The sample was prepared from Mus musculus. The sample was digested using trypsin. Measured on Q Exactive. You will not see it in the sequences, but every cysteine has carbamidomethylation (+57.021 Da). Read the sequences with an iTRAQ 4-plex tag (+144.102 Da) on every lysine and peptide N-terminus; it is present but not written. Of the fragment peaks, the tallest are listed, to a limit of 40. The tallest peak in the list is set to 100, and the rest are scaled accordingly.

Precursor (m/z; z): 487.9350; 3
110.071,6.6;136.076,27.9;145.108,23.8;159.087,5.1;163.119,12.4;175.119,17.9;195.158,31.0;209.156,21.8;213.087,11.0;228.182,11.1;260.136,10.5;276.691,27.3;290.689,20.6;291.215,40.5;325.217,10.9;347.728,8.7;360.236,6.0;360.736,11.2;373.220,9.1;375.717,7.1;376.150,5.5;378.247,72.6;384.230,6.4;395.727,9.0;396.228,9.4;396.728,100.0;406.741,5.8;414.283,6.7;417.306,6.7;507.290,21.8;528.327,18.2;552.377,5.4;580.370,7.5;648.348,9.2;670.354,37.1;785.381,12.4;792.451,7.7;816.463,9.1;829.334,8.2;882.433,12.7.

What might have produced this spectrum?
KYPDYESK (confident, 99%)

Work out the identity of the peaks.
291.22: y1+ | 378.25: y2+ | 507.29: y3+ | 670.35: y4+ | 785.38: y5+ | 882.43: y6+ | 417.31: b1+ | 209.16: b1++ | 580.37: b2+ | 290.69: b2++ | 792.45: b4+ | 396.73: b4++ | 360.24: y2-H2O+ | 552.38: a2+ | 213.09: int PD | 376.15: int YPD | 136.08: imm Y | 145.11: cleaved tag